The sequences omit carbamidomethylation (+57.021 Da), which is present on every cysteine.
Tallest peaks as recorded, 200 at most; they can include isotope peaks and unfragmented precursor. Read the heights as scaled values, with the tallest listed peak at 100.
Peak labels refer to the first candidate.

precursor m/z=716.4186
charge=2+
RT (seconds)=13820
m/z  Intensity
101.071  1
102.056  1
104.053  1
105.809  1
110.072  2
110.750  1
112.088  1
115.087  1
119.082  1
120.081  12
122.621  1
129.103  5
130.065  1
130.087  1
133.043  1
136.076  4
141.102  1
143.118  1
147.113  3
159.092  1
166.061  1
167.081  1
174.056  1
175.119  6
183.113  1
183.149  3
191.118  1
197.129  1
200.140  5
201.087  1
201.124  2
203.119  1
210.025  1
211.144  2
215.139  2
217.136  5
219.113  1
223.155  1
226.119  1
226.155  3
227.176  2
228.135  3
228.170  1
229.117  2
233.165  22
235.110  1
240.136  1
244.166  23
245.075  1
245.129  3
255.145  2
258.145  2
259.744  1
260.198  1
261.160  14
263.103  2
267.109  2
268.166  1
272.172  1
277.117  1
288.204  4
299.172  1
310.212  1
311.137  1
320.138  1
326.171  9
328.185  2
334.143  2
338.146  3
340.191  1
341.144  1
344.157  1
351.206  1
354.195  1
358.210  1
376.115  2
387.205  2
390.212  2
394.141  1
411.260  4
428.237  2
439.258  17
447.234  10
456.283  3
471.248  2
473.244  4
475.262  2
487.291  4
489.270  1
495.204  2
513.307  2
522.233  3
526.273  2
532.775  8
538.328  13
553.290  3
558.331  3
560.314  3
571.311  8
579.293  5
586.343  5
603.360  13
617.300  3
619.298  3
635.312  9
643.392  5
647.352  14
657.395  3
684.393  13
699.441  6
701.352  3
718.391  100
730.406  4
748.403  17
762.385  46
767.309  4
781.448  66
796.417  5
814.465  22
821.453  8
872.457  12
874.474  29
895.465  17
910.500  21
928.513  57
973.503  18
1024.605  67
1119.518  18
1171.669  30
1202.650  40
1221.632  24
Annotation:
mz,ion
147.113,y1 +K
244.166,y2 +P
487.291,y4 +KD
699.441,y6 +LV
814.465,y7 +D
1024.605,y9 +PI
1171.669,y10 +F
586.343,y10(2+)
261.160,b2 +FI
129.103,y1-H2O
130.087,y1-NH3
226.155,y2-H2O
233.165,a2
326.171,internal PID
328.185,internal DLV
358.210,internal IFP
439.258,internal PIDL
456.283,internal DLVK
538.328,internal PIDLV
120.081,F immonium
Possible identities:
1. FIFPIDLVKDPK (99%)
Error: +3.7 ppm
Share of listed intensity explained: 27%
Bond coverage: 7 of 11
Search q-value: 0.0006

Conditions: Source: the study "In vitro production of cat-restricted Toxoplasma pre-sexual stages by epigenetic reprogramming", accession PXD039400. Species listed for the study: Homo sapiens and Toxoplasma gondii RH. Conditions of this sample: strain: RH AP2XII-1 mAID / AP2XI-2 mAID; material: infected human foreskin fibroblast cells; genotype: AP2XII-1 and AP2XI-2 conditional double knockdown (auxin-inducible degron); treatment: indole-3-acetic acid (AP2 depletion); time: 48 h; medium: DMEM with 10% fetal bovine serum. Digest: trypsin. Instrument for these spectra: Q Exactive HF.